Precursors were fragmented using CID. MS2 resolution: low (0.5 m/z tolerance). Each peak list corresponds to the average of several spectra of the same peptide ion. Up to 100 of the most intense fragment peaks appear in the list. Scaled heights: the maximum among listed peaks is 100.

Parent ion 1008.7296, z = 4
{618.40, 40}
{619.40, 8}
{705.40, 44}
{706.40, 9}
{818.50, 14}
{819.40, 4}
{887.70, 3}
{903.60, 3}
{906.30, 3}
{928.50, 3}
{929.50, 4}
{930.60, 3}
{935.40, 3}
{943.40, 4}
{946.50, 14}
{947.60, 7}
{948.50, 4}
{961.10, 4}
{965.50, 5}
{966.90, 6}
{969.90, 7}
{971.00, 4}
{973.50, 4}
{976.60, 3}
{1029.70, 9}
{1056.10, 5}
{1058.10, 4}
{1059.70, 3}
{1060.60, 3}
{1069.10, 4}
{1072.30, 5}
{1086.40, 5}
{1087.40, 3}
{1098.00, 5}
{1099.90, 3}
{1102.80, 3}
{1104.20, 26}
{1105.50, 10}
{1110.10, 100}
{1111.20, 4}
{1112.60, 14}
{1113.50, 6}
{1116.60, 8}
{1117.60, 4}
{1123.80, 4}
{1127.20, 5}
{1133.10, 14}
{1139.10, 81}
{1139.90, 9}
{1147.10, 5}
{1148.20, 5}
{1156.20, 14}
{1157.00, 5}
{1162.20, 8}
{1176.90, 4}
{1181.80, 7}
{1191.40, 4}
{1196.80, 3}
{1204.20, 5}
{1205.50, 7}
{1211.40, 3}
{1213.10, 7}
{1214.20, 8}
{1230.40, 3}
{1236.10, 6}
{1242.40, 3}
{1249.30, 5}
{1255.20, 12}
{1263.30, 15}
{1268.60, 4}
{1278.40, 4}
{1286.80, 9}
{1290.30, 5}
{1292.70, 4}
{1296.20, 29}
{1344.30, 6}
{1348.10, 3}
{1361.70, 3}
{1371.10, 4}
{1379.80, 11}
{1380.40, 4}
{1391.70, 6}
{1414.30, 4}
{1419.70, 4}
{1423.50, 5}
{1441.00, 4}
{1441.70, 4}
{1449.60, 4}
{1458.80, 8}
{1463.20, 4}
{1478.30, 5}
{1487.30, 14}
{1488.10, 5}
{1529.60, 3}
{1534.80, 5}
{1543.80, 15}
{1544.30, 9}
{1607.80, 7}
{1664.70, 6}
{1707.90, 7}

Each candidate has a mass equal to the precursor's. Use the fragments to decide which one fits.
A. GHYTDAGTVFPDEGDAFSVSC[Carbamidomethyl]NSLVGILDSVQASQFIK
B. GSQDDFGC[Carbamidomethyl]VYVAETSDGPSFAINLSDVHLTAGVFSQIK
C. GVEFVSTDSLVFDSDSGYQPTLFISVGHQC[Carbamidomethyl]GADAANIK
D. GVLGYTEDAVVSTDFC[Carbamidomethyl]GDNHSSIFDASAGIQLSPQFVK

D; GVLGYTEDAVVSTDFC[Carbamidomethyl]GDNHSSIFDASAGIQLSPQFVK. b and y ions matched: 3 for A, 6 for B, 5 for C and 30 for D.

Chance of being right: 0.98
Peak labels: 618.40: y5, 705.40: y6, 818.50: y7, 946.50: y8, 1059.70: y9, 1116.60: y10, 1255.20: y35(3+), 1292.70: b13, 1213.10: b23(2+), 1286.80: b24(2+), 1379.80: b26(2+), 1458.80: b28(2+), 1487.30: b29(2+), 1543.80: b30(2+), 1707.90: b33(2+), 928.50: y8-H2O, 929.50: y8-NH3, 1104.20: b21-H2O(2+), 619.40: y5 13C, 706.40: y6 13C, 819.40: y7 13C, 930.60: y8-NH3 13C, 947.60: y8 13C, 1117.60: y10 13C